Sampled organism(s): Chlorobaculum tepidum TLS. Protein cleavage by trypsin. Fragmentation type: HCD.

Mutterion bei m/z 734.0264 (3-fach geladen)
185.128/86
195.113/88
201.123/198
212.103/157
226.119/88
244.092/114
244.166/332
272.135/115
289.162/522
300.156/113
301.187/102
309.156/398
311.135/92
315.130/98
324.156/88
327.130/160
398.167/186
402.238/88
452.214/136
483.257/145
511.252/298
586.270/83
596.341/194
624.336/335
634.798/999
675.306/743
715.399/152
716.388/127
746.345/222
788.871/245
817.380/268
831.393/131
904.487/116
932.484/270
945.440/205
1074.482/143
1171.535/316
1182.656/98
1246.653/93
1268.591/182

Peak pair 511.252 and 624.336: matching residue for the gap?
A difference of 113.084 is observed; it matches leucine or isoleucine (L/I), residue mass 113.084.

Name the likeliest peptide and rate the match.
LPNDALPPNPPEQAAPSSDNR
Match confidence: confident, 99%

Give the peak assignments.
634.798 -> y12 2+, 675.306 -> y6, 289.162 -> y2, 309.156 -> int PPN, 624.336 -> b6, 1171.535 -> y11, 511.252 -> b5, 932.484 -> b9, 817.380 -> y8, 788.871 -> y15 2+, 746.345 -> y7, 945.440 -> y9, 596.341 -> a6, 398.167 -> int PNDA, 1268.591 -> y12, 327.130 -> int PND, 212.103 -> int PN, 483.257 -> a5, 1074.482 -> y10, 452.214 -> int PPEQ, 904.487 -> a9, 272.135 -> y2-NH3, 324.156 -> int PPE, 195.113 -> int PP, 586.270 -> y11 2+
Probably co-isolated: LADQAQVEVKENM(ox)INVTGPK (3+), giving 185.128 -> b2, 244.166 -> y2, 300.156 -> b3, 301.187 -> y3, 402.238 -> y4, 1246.653 -> y11